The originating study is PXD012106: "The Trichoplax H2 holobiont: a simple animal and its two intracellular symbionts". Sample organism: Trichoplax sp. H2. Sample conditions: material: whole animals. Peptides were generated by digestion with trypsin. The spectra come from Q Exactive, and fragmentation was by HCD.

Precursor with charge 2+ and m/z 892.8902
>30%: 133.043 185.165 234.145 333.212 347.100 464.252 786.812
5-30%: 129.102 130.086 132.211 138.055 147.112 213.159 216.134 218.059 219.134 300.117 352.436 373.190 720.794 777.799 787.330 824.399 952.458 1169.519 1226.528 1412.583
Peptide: LVC[Carbamidomethyl]GEGGC[Carbamidomethyl]GAC[Carbamidomethyl]TVMVSK
Reliability: confident, 99%
Lower-ranked matches: none found
Mods: carbamidomethylation on C3, carbamidomethylation on C8 and carbamidomethylation on C11
Formula: C70H121N21O25S4
Calculated mass: 1783.7725 Da
Mass error: -3.7 ppm
Explained intensity: 87%
Bonds covered: 10 of 16
Measured neutral mass: 1783.766 Da
Peaks accounted for: 129.102 [y1-H2O], 130.086 [y1-NH3], 133.043 [imm. C(cam)], 147.112 [y1], 185.165 [a2], 213.159 [b2], 216.134 [y2-H2O], 218.059 [internal C[Carbamidomethyl]G], 234.145 [y2], 333.212 [y3], 347.100 [internal C[Carbamidomethyl]GE], 373.190 [b3], 464.252 [y4], 786.812 [y15++], 824.399 [y7], 952.458 [y9], 1169.519 [y11], 1226.528 [y12], 1412.583 [y14]